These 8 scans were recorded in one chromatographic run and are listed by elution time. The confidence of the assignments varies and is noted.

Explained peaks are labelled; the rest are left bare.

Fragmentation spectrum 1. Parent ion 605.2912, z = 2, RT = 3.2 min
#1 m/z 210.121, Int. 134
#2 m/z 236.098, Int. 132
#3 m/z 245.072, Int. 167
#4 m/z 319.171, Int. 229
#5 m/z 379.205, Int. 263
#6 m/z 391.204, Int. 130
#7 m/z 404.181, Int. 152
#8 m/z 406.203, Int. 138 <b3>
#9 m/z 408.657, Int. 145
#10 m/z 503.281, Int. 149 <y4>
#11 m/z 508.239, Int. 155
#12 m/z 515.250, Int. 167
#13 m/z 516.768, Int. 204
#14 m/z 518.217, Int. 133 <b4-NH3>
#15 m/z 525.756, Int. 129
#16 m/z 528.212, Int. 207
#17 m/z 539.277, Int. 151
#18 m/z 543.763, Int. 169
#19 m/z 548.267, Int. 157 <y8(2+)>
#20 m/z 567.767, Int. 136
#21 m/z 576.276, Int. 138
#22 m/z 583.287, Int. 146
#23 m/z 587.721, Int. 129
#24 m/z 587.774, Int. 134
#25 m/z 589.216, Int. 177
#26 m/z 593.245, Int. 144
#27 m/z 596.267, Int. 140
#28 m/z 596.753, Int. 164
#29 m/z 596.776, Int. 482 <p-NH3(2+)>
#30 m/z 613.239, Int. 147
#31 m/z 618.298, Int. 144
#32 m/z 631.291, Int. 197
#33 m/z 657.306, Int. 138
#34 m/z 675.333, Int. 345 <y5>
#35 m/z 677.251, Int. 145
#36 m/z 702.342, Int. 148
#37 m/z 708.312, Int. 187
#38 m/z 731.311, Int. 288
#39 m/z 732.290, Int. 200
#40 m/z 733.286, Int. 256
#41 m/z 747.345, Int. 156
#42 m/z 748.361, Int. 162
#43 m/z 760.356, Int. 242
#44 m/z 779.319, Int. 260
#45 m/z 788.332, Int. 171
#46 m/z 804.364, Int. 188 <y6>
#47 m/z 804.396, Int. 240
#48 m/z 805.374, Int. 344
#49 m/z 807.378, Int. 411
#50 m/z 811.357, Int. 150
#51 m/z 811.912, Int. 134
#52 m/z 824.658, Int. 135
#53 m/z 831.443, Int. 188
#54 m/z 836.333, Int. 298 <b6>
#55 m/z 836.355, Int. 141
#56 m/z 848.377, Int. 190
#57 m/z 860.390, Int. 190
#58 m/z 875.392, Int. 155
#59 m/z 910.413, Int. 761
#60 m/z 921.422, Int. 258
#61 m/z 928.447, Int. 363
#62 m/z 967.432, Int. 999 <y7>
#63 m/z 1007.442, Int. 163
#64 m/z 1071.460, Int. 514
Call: NKYED(cam)EINK (confidence 45%); else NKYE(cam)DEINK (confidence 20%); else other (confidence 35%)

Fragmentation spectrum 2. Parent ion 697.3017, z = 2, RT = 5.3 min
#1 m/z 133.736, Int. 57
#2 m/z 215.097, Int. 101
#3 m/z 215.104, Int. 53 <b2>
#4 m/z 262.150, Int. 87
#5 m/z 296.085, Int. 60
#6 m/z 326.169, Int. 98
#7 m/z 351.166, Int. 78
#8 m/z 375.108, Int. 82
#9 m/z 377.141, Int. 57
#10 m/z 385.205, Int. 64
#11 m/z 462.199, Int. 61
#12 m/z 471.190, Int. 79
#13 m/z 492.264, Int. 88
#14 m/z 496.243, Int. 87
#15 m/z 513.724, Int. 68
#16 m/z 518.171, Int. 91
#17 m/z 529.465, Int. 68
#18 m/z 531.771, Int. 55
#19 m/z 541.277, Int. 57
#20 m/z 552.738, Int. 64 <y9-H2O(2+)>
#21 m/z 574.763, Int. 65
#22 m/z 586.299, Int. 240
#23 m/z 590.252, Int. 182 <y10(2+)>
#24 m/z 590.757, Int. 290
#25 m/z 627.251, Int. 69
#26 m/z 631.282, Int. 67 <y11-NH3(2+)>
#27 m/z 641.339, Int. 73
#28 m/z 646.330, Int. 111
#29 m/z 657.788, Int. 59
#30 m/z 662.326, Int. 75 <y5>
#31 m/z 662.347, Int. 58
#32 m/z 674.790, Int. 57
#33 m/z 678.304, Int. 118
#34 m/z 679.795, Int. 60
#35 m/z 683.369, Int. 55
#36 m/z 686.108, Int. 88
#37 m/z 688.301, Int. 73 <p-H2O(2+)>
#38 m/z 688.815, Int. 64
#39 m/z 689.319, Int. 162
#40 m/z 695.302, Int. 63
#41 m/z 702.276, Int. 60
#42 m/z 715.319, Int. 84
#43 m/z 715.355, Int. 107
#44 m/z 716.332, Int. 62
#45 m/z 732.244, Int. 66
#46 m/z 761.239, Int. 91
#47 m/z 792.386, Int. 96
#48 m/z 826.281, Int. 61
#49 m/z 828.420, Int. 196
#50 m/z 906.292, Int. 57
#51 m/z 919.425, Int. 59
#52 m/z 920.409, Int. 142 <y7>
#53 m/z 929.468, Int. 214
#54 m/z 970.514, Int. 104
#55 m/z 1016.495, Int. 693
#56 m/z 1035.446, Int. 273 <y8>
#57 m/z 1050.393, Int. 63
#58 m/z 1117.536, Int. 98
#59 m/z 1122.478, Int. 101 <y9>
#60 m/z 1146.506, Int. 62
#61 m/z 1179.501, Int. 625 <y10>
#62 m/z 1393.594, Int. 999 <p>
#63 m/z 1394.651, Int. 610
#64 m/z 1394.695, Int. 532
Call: DVGSDEEEEEKK (confidence 75%); else other (confidence 25%)

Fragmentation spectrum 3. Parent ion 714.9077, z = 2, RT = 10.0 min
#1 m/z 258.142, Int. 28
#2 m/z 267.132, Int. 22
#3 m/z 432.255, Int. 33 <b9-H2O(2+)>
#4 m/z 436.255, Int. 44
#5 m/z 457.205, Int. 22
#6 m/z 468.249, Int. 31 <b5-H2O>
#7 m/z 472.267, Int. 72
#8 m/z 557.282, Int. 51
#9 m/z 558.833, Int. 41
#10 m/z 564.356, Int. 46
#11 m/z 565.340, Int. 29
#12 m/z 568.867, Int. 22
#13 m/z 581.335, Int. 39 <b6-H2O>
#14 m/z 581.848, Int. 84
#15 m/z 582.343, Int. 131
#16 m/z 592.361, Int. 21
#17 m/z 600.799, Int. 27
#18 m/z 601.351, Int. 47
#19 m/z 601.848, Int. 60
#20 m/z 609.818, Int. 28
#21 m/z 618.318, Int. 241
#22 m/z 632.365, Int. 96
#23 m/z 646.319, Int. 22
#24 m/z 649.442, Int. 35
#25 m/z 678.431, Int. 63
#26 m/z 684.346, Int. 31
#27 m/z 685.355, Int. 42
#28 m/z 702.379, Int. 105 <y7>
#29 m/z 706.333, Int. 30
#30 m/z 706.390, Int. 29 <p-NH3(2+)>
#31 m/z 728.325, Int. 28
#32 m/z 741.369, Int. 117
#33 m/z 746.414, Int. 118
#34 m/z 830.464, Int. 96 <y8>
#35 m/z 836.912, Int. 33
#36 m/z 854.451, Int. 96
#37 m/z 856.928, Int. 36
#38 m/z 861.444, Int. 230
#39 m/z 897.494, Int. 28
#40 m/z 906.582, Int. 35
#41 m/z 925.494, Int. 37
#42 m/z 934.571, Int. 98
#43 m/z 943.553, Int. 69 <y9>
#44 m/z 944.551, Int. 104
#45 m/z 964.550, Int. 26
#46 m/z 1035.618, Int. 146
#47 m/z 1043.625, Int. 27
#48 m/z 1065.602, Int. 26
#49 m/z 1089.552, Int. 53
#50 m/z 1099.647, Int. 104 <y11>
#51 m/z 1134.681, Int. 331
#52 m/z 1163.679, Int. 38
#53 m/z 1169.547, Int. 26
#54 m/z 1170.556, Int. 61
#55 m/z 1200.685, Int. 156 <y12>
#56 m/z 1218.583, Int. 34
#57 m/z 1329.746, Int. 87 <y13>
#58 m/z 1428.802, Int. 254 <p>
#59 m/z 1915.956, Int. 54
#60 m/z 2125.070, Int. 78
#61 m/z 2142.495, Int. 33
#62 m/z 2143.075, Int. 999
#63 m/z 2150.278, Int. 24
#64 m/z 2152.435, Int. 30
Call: VETGVLKPGMVVTV (confidence 90%)
Mods: none
Molecular formula: C64H113N15O19S
Monoisotopic mass: 1427.8058 Da
Bonds covered: 6 of 13
Taxon: Mus musculus
Cleavage: one end was not made by the enzyme
Residues whose order the peaks leave open: G4-V5, P8-V14

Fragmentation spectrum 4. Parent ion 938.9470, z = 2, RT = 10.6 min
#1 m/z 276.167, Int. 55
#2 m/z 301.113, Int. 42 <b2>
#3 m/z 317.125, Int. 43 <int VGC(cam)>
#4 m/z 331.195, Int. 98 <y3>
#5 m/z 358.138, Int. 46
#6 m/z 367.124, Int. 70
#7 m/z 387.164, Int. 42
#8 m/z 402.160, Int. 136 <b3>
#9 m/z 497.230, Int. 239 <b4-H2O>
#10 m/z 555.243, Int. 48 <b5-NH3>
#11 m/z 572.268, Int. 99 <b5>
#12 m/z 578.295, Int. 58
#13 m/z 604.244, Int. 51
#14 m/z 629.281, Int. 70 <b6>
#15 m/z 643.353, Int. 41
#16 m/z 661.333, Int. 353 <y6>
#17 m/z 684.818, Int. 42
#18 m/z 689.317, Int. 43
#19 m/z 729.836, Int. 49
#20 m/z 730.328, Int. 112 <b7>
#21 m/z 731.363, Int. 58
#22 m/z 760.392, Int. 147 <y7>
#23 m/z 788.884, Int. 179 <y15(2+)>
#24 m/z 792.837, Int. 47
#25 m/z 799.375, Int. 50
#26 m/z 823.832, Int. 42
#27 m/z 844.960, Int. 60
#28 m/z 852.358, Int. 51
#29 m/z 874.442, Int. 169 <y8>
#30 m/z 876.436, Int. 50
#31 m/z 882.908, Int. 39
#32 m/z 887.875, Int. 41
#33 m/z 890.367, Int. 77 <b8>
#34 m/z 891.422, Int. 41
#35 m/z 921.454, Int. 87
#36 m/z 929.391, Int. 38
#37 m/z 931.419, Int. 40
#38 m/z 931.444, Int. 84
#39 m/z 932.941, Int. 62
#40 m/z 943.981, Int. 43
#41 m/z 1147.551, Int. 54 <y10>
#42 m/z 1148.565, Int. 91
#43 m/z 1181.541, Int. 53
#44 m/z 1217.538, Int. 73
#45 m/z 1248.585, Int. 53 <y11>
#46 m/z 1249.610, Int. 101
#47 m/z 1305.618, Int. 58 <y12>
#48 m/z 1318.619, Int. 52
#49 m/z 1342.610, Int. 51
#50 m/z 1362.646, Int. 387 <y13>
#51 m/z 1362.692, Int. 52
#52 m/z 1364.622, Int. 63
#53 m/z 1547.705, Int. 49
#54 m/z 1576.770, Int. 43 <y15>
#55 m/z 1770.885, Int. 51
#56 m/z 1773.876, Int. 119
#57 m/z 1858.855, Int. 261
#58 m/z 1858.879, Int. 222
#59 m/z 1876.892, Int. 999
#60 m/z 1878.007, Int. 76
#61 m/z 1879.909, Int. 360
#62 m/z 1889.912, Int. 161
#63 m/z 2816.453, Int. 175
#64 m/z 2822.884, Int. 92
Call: (cam)-NETLGGTC(cam)LNVGC(cam)IPSK (confidence 60%); else NE(cam)TLGGTC(cam)LNVGC(cam)IPSK (confidence 10%); else other (confidence 30%)

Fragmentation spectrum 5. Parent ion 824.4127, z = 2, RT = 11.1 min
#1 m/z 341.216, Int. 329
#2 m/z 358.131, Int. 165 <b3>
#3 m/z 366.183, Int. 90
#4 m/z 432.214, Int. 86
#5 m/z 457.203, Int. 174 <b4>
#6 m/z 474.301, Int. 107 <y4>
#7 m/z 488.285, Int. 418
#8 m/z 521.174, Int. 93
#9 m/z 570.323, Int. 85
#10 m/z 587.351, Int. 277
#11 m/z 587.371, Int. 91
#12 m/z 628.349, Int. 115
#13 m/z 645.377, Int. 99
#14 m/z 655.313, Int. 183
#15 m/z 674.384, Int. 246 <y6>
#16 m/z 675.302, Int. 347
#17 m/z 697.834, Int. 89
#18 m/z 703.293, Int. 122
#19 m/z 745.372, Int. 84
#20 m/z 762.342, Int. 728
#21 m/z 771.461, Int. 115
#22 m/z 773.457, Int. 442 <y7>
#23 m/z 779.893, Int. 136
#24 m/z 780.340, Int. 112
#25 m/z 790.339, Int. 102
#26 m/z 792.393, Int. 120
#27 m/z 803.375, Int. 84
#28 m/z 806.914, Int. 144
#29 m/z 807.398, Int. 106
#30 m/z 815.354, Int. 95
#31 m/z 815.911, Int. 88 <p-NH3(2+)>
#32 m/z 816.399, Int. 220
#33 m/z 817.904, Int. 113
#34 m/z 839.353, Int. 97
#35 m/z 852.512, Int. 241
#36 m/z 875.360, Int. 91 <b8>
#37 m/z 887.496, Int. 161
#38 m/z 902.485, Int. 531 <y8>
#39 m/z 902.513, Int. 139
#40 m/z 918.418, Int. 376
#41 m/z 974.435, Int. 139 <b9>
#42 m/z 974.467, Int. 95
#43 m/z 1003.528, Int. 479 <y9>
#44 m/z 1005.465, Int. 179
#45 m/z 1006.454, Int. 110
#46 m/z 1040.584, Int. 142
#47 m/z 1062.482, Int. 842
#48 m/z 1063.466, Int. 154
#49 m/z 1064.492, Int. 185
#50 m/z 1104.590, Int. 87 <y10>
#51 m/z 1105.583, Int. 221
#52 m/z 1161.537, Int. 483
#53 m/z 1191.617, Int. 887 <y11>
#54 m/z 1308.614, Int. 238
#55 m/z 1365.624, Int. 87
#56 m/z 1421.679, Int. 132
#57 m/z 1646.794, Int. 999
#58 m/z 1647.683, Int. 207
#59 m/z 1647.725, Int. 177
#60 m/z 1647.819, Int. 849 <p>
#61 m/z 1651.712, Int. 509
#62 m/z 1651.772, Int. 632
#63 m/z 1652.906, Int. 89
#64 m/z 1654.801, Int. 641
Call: (cam)-GENVSTTEVEAVLSR (confidence 55%); else GE(cam)NVSTTEVEAVLSR (confidence 10%); else other (confidence 35%)

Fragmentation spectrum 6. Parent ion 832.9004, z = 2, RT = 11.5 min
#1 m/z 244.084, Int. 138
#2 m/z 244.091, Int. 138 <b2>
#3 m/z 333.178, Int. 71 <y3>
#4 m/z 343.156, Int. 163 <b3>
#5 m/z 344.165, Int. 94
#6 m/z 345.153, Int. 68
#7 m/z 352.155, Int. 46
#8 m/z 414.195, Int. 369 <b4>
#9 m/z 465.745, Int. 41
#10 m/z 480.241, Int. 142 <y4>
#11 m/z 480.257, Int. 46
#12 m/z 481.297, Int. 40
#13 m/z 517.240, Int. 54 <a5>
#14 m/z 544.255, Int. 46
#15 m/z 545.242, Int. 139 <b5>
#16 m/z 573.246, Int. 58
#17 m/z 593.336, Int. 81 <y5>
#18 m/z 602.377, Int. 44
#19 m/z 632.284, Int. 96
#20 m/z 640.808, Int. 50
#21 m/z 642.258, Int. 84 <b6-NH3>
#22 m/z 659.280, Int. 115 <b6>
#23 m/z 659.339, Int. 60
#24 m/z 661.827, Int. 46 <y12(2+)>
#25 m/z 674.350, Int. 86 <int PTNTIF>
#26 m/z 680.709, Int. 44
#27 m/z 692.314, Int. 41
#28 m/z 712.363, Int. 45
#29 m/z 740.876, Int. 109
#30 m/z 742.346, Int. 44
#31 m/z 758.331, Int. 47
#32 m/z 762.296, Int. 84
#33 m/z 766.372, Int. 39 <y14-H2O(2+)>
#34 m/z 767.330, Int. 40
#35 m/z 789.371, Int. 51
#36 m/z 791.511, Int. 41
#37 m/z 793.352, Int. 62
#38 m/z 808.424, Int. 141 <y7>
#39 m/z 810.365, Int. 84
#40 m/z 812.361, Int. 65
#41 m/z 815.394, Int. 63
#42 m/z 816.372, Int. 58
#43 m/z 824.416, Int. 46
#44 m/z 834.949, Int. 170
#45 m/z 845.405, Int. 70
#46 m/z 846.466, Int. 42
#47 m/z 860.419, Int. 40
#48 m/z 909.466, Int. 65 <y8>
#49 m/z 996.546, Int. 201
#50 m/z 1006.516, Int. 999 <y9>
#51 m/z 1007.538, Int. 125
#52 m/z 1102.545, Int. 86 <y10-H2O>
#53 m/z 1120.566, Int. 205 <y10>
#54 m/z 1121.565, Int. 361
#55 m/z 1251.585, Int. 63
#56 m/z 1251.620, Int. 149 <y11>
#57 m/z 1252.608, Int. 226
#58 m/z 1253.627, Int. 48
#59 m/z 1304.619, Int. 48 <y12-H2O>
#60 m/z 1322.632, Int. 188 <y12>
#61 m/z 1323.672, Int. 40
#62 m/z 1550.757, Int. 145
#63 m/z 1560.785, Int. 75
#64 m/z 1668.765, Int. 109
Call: N(deam)QVAMNPTNTIFDAK (confidence 80%); else NQ(deam)VAMNPTNTIFDAK (confidence 20%)

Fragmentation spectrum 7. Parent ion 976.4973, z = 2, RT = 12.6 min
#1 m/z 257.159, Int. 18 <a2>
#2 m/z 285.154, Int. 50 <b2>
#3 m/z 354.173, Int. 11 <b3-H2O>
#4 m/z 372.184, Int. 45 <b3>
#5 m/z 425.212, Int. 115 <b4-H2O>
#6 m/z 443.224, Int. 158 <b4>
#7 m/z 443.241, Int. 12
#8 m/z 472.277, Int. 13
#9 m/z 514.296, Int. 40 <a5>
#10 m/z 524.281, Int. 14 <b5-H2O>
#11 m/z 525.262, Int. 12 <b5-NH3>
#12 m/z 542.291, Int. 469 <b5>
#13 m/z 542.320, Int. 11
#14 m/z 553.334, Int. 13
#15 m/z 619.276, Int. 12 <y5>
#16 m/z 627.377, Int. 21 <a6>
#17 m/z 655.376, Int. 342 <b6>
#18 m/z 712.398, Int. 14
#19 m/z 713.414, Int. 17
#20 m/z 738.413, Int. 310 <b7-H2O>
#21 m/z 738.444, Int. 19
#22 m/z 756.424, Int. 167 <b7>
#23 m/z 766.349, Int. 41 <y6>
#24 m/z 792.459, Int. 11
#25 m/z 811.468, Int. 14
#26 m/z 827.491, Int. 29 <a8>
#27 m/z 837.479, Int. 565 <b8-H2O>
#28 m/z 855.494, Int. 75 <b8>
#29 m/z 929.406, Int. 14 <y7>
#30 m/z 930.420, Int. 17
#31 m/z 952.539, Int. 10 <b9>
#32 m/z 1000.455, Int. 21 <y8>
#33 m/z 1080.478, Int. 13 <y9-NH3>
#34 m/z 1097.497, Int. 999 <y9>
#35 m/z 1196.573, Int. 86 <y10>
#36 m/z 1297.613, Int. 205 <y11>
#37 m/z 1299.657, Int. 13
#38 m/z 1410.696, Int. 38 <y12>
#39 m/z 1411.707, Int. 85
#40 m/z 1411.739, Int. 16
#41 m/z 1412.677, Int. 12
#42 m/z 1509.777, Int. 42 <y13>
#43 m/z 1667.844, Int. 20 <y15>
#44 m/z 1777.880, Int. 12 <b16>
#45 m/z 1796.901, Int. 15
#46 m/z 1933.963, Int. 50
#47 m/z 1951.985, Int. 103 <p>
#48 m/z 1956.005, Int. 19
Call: (cam)-VQSAVITVPAYFNDSQR (confidence 75%); else other (confidence 25%)

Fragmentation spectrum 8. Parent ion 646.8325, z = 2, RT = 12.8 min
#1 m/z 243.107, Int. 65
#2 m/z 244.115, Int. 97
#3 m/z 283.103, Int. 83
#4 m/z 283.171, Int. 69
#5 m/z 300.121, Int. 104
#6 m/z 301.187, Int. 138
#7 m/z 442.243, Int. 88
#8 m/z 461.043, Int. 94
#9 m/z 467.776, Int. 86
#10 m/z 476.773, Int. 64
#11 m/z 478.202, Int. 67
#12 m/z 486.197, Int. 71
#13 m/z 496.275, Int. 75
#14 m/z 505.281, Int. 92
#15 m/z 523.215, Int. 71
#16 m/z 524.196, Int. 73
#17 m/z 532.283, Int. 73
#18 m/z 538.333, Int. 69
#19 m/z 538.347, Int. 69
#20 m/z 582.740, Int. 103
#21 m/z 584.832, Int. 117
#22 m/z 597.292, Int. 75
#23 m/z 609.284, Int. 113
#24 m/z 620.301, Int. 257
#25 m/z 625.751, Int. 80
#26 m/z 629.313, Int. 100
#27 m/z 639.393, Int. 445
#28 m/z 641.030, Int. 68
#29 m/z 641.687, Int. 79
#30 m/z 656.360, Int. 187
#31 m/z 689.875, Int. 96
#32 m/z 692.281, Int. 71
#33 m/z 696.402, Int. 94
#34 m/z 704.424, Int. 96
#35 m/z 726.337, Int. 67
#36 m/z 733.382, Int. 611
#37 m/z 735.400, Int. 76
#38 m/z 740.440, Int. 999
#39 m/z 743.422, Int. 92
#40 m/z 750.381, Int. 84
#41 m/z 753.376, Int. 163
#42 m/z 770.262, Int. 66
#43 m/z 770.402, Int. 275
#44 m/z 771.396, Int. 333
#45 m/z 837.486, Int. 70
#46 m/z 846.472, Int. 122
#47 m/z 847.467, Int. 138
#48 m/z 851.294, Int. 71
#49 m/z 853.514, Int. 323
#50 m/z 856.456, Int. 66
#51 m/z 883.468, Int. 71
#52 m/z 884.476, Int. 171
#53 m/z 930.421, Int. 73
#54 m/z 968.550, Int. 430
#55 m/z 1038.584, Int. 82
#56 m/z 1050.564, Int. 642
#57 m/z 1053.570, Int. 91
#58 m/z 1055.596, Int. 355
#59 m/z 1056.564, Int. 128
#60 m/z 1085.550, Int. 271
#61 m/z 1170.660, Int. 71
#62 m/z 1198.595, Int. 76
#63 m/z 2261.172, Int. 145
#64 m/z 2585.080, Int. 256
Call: none found

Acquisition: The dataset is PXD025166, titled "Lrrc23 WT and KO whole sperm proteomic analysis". The analysed material came from Mus musculus. Recorded for this sample: material: sperm; genotype: wild type; extract: urea lysate, trypsin digest. The enzyme used for digestion was trypsin. The experiment used timsTOF Pro as its mass spectrometer.